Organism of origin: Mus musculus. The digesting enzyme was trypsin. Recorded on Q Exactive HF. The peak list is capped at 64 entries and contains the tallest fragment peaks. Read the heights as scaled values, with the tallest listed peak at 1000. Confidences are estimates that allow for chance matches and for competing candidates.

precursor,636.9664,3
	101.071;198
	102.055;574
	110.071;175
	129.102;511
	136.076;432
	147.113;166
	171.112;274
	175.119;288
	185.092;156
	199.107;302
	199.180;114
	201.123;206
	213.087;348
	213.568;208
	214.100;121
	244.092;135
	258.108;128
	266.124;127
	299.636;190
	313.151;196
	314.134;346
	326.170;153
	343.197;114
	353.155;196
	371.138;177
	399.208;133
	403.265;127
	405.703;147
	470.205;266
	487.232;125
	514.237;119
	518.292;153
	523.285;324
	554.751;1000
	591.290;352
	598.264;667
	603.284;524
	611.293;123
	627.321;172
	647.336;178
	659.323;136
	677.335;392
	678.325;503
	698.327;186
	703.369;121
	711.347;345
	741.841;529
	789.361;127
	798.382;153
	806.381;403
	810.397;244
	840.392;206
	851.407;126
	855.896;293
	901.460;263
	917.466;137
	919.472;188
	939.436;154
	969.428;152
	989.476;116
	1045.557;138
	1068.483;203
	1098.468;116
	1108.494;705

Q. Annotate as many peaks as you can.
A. 175.119 -> y1 +R; 399.208 -> y3 +SH; 514.237 -> y4 +D; 627.321 -> y5 +L; 851.407 -> y7 +SH; 1108.494 -> y9 +PC[+57.0215]; 554.751 -> y9^2; 611.293 -> y10^2 +L; 741.841 -> y13^2 +SSS; 798.382 -> y14^2 +L; 855.896 -> y15^2 +N[+0.9840]; 603.284 -> y16^3 +P; 199.107 -> b2 +TP; 314.134 -> b3 +N[+0.9840]; 698.327 -> b13^2; 171.112 -> a2; 326.170 -> PN[+0.9840]L internal; 110.071 -> H immonium

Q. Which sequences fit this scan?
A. TPN[+0.9840]LSSSLPC[+57.0215]SHLDSHR
Estimated confidence: high, 99%